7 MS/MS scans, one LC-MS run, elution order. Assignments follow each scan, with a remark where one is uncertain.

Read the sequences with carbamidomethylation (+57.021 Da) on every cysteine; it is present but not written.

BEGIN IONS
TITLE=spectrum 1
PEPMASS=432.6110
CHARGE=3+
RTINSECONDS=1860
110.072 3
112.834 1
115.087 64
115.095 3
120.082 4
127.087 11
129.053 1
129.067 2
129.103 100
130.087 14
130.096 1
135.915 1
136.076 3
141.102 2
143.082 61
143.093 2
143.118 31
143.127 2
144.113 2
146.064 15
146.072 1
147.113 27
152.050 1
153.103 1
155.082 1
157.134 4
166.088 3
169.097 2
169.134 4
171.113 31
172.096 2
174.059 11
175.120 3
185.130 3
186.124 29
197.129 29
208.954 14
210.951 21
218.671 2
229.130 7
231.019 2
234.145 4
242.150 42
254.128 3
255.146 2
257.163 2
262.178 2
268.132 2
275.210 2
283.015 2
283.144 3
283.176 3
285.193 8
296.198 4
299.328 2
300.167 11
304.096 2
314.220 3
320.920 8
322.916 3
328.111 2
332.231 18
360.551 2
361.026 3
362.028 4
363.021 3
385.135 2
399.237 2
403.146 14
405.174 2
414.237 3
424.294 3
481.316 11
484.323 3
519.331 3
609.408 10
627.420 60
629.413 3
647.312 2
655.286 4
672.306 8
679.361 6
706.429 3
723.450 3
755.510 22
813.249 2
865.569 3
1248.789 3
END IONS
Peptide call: (+43.01)-AAVAGKKPVVGKK
Probability correct: 65%
Next best: AAVAGK(+43.01)KPVVGKK (20%)
Positional isomers that this scan does not fully resolve.
Protein match: Large ribosomal subunit protein uL4 (RPL4, P36578); Precursor neutral mass: 1294.811 Da
Identified fragments (best match): 129.103 y1-H2O, 130.087 y1-NH3, 147.113 y1, 257.163 a3, 275.210 y2, 314.220 y3-H2O, 332.231 y3, 627.420 y6, 755.510 y7

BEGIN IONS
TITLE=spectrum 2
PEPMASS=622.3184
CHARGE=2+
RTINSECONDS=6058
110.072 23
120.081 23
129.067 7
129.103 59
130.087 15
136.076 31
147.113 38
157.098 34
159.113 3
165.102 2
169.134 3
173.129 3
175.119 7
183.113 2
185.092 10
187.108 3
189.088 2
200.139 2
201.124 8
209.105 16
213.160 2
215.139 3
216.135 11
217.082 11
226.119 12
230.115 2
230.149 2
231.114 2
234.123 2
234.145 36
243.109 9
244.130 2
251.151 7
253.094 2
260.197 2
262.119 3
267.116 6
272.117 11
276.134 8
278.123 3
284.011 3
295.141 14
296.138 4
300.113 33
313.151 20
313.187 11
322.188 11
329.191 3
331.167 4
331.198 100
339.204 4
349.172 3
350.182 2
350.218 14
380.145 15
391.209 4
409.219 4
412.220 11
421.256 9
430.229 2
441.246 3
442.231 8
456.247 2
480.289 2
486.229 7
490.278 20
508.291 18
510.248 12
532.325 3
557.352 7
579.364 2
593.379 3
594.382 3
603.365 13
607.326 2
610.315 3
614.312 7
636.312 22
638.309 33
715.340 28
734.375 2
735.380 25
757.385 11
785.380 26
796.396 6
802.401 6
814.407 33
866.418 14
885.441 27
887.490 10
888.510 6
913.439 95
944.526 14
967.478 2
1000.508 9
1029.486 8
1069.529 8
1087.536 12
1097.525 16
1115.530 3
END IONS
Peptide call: (+43.01)-LSSVVTQHDSK
Probability correct: 99%
Chemical formula: C51H86N16O20; Calculated mass: 1242.6204 Da; Error: +1.5 ppm; Protein match: Tyrosine--tRNA ligase, cytoplasmic (YARS1, P54577); Precursor neutral mass: 1242.622 Da
Identified fragments: 110.072 Imm-H, 129.103 a1, 130.087 y1-NH3, 147.113 y1, 157.098 b1, 216.135 a2, 226.119 b2-H2O, 234.145 y2, 244.130 b2, 313.151 b3-H2O, 349.172 y3, 412.220 b4-H2O, 430.229 b4, 486.229 y4, 715.340 y6, 796.396 y7-H2O, 814.407 y7, 1000.508 y9, 1069.529 y10-H2O, 1087.536 y10, 1097.525 b10

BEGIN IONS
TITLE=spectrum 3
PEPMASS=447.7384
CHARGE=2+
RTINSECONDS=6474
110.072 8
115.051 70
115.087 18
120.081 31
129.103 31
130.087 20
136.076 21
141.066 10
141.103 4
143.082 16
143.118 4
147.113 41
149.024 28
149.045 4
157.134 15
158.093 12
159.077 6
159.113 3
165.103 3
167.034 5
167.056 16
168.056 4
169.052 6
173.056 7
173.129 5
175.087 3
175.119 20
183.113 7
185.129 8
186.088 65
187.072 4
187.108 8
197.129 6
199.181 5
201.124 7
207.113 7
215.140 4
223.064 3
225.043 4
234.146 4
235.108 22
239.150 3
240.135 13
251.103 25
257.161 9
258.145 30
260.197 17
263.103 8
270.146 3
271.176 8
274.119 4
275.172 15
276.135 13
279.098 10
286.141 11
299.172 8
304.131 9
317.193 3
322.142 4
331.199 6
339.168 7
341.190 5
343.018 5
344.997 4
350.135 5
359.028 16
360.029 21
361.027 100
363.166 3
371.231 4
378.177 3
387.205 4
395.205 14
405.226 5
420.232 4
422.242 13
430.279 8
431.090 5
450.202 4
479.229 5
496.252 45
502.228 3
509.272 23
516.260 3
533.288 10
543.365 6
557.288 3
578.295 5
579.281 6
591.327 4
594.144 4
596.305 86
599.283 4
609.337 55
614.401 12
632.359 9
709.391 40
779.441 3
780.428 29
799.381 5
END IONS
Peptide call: (+43.01)-AALSSFQK
Probability correct: 99%
Chemical formula: C39H63N11O13; Calculated mass: 893.4607 Da; Error: +1.7 ppm; Protein match: COP9 signalosome complex subunit 2 (COPS2, P61201); Precursor neutral mass: 893.462 Da
Identified fragments: 115.051 b1, 120.081 Imm-F, 129.103 y1-H2O, 130.087 y1-NH3, 147.113 y1, 158.093 a2, 186.088 b2, 257.161 y2-H2O, 258.145 y2-NH3, 271.176 a3, 275.172 y2, 299.172 b3, 304.131 internal SSF-H2O, 322.142 internal SSF, 363.166 internal SFQ, 422.242 y3, 450.202 internal SSFQ, 509.272 y4, 578.295 y5-H2O, 579.281 y5-NH3, 596.305 y5, 709.391 y6, 780.428 y7

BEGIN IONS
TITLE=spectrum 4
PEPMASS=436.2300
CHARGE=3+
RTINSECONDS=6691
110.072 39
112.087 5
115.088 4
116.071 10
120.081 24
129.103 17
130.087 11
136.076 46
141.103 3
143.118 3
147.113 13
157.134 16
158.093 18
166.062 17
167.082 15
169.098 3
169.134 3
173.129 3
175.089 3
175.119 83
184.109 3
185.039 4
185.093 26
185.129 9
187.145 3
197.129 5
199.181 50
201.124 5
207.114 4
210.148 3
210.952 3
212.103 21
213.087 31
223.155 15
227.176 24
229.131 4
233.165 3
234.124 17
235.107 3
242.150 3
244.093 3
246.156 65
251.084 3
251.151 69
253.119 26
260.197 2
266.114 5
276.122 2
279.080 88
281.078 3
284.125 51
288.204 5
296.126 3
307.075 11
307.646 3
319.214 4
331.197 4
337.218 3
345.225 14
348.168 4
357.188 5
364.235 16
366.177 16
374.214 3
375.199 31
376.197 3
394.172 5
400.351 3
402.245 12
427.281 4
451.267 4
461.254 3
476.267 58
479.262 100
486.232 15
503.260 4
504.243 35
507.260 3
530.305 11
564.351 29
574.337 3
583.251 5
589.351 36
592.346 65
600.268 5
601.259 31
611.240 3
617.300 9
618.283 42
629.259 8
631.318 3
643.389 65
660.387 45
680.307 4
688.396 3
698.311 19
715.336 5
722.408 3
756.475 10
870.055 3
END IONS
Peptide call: IHIDLPNEQ(+0.98)AR
Probability correct: 99%
Chemical formula: C56H91N17O19; Calculated mass: 1305.6677 Da; Error: +0.3 ppm; Protein match: 26S proteasome regulatory subunit 10B (PSMC6, P62333); Precursor neutral mass: 1305.668 Da
Identified fragments: 110.072 Imm-H, 112.087 Imm-R-NH3, 158.093 y1-NH3, 175.119 y1, 223.155 a2, 229.131 y2-NH3, 246.156 y2, 251.151 b2, 357.188 y3-H2O, 364.235 b3, 366.177 internal HID, 375.199 y3, 451.267 a4, 461.254 b4-H2O, 479.262 b4, 486.232 y4-H2O, 504.243 y4, 564.351 a5, 574.337 b5-H2O, 592.346 b5, 601.259 y5-NH3, 618.283 y5, 698.311 y6-NH3, 715.336 y6

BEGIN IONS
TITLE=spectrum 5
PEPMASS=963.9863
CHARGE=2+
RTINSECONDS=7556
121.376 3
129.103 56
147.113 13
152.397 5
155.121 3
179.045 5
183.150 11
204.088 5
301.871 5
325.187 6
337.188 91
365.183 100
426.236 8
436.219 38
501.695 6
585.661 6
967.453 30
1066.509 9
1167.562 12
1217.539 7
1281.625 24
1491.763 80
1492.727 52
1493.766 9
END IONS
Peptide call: (-17.03)-QPGVAPINTVCSNTTSAVK
Probability correct: 90%
Chemical formula: C81H135N23O29S; Calculated mass: 1925.9517 Da; Error: +3.3 ppm; Protein match: Zinc fingers and homeoboxes protein 3 (ZHX3, Q9H4I2); Precursor neutral mass: 1925.958 Da
Identified fragments: 129.103 y1-H2O, 147.113 y1, 325.187 internal PIN, 337.188 a4, 365.183 b4, 426.236 internal PINT, 436.219 b5, 967.453 y9, 1066.509 y10, 1167.562 y11, 1281.625 y12, 1491.763 y14

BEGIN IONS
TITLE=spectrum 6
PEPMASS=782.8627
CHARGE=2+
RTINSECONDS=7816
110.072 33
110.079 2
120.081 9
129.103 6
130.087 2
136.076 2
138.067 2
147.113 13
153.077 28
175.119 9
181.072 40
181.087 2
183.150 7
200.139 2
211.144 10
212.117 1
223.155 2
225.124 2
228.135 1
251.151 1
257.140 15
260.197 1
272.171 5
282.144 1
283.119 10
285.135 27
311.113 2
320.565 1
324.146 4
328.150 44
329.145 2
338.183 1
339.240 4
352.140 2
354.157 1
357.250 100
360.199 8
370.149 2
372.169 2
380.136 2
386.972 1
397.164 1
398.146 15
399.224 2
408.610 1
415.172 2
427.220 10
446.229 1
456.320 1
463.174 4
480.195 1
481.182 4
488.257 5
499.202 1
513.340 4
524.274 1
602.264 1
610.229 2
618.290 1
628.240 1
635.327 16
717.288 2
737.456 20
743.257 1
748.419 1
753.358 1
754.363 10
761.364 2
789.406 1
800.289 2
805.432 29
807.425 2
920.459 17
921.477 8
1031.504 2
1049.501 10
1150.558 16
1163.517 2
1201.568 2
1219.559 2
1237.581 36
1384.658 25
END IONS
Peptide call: (+43.01)-HFSTEDGIFQGQR
Probability correct: 99%
Chemical formula: C67H97N21O23; Calculated mass: 1563.7066 Da; Error: +2.7 ppm; Protein match: WD repeat-containing protein 74 (WDR74, Q6RFH5); Precursor neutral mass: 1563.711 Da
Identified fragments: 110.072 Imm-H, 120.081 Imm-F, 153.077 a1, 175.119 y1, 181.072 b1, 360.199 y3, 397.164 b3-H2O, 415.172 b3, 488.257 y4, 635.327 y5, 805.432 y7, 920.459 y8, 1049.501 y9, 1150.558 y10, 1237.581 y11, 1384.658 y12

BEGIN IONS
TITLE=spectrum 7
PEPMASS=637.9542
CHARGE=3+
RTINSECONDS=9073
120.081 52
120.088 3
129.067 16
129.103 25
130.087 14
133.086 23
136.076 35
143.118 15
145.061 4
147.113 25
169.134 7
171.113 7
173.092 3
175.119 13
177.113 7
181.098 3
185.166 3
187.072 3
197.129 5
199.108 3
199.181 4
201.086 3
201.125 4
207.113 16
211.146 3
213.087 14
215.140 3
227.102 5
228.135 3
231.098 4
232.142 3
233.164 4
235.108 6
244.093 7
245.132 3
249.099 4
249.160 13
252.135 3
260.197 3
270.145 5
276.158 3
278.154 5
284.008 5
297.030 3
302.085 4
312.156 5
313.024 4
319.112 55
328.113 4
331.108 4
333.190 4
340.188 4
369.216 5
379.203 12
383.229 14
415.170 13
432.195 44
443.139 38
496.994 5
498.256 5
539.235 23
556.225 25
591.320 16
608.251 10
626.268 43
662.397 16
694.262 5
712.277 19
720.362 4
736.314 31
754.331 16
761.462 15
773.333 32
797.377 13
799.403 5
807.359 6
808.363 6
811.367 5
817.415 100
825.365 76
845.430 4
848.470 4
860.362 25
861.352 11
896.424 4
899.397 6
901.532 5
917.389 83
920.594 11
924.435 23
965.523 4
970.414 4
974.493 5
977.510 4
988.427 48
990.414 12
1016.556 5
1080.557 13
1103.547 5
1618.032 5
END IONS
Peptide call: LPDDDPTAVAGSFSCTMK
Probability correct: 99%
Chemical formula: C80H126N20O30S2; Calculated mass: 1910.8390 Da; Error: +0.9 ppm; Protein match: Coatomer subunit gamma-2 (COPG2, Q9UBF2); Precursor neutral mass: 1910.841 Da
Identified fragments: 120.081 Imm-F, 129.067 internal AG, 129.103 y1-H2O, 130.087 y1-NH3, 143.118 internal AV-CO, 145.061 internal GS, 147.113 y1, 171.113 internal AV, 173.092 internal TA, 181.098 y3-H2O^2, 199.108 internal PT, 207.113 internal SF-CO, 211.146 b2, 213.087 internal PD, 228.135 internal VAG, 235.108 internal SF, 252.135 internal PTA-H2O, 270.145 internal PTA, 278.154 y2, 328.113 internal PDD, 369.216 internal PTAV, 379.203 y3, 539.235 y4, 556.225 b5, 608.251 y5-H2O, 626.268 y5, 736.314 b7-H2O, 754.331 b7, 773.333 y6, 807.359 b8-H2O, 808.363 b8-H2O 13C, 825.365 b8, 860.362 y7, 917.389 y8, 924.435 b9, 970.414 y9-H2O, 988.427 y9

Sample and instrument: Taxonomy: Homo sapiens. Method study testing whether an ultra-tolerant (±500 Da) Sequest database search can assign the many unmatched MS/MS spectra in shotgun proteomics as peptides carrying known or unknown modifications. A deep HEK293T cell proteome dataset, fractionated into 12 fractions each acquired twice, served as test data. Experimental condition: strain: HEK293T; material: cells; method: Q Exactive, data-dependent MS/MS. Protein cleavage by trypsin. Fragment ions were generated by HCD.